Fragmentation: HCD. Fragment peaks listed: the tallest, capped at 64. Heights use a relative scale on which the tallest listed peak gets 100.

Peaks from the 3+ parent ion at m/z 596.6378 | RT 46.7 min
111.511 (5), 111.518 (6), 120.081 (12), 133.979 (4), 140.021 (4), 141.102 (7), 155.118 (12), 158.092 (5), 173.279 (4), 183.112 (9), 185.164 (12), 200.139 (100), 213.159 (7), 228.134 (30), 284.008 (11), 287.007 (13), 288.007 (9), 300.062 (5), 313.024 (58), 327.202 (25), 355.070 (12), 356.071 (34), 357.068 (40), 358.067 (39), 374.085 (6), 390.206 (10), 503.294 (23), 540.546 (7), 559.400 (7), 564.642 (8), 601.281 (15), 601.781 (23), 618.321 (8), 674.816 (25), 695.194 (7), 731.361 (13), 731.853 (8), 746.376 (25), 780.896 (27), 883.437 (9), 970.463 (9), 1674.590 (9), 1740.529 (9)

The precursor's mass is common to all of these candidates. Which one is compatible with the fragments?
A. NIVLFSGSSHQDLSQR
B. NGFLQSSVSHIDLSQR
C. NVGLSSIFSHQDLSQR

Choice A, NIVLFSGSSHQDLSQR.

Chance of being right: 99%
Annotation:
- 390.206: y3 +SQR
- 503.294: y4 +L
- 618.321: y5 +D
- 746.376: y6 +Q
- 883.437: y7 +H
- 970.463: y8 +S
- 601.281: y11++ +SGS
- 674.816: y12++ +F
- 731.361: y13++ +L
- 780.896: y14++ +V
- 228.134: b2 +NI
- 327.202: b3 +V
- 158.092: y1-NH3
- 200.139: a2
- 185.164: int. IV-CO
- 213.159: int. IV
- 120.081: immonium F